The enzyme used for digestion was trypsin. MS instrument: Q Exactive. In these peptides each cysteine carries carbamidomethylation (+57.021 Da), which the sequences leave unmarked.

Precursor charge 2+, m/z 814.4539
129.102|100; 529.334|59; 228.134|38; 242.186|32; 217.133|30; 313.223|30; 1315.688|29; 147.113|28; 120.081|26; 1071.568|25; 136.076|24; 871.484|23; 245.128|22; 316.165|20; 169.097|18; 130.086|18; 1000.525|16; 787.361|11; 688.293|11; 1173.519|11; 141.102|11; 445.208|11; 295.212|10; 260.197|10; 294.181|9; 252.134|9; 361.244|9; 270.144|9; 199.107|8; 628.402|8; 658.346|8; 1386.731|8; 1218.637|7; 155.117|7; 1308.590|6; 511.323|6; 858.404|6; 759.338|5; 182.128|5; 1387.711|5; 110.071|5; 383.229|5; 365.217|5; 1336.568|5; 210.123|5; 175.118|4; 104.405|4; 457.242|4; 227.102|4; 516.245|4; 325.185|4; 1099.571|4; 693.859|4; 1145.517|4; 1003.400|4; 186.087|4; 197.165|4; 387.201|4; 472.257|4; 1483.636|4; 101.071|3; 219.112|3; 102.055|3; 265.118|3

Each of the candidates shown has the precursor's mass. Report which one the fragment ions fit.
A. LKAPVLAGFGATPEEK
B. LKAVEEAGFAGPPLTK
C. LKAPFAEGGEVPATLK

C; LKAPFAEGGEVPATLK.

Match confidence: firm
Interpreted peaks: 147.113 y1, 260.197 y2, 361.244 y3, 529.334 y5, 628.402 y6, 1071.568 y11, 1218.637 y12, 1315.688 y13, 658.346 y13^2, 1386.731 y14, 242.186 b2, 313.223 b3, 1099.571 b11, 129.102 y1-H2O, 130.086 y1-NH3, 511.323 y5-H2O, 295.212 b3-H2O, 141.102 internal-AP-CO, 169.097 internal-AP, 217.133 internal-PF-CO, 219.112 internal-FA, 245.128 internal-PF, 252.134 internal-PAT-H2O, 270.144 internal-PAT, 316.165 internal-APF, 383.229 internal-PATL, 387.201 internal-APFA, 445.208 internal-PFAE, 102.055 E immonium, 120.081 F immonium